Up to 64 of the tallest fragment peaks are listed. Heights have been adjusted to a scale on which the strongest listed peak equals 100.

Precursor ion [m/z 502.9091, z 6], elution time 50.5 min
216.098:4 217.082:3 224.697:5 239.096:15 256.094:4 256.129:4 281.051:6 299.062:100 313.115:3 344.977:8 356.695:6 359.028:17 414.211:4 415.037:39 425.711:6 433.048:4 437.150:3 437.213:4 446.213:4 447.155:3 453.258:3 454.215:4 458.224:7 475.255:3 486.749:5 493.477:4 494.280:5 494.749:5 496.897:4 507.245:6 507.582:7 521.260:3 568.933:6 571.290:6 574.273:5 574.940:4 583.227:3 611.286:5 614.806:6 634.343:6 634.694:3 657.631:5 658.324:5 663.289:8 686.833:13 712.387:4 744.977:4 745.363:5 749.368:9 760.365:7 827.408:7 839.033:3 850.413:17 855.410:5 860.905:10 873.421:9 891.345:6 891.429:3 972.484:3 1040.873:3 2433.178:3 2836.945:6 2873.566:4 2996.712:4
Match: GATPHPATASVSSQSNFGSSADKN[Deamidated]GGSAHRK (confidence 90%)
Molecular formula: C123H194N42O47; Theoretical neutral mass: 3011.4082 Da; Intensity explained: 30%; Bonds covered: 10 of 30; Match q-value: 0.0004; Observed mass: 3011.411 Da; Stretches of unproven order: G1-H5, P6-S10, V11-Q14, S15-N16, A21-K23, G25-K31
Identified fragments: 850.413 [y26+++] | 686.833 [y14++] | 860.905 [y17++] | 873.421 [b10-H2O] | 507.582 [y15+++ isotope] | 760.365 [y15++] | 458.224 [y14+++] | 827.408 [y8] | 507.245 [y15+++] | 571.290 [y11++] | 614.806 [y12++] | 356.695 [y7++] | 574.273 [y17+++] | 486.749 [b11-H2O++] | 658.324 [y13++] | 494.280 [y4-NH3] | 414.211 [y8++] | 712.387 [y7] | 446.213 [b10++] | 437.213 [b10-H2O++] | 216.098 [internal-GSA] | 891.429 [b10] | 972.484 [b11-H2O]

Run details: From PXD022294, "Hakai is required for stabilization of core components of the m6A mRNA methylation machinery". The sample derives from Drosophila melanogaster. Experimental condition: strain: S2R+; material: cells; genotype: control knockdown (lacZ dsRNA). Digested with trypsin. Instrument and fragmentation method: Q Exactive Plus, HCD.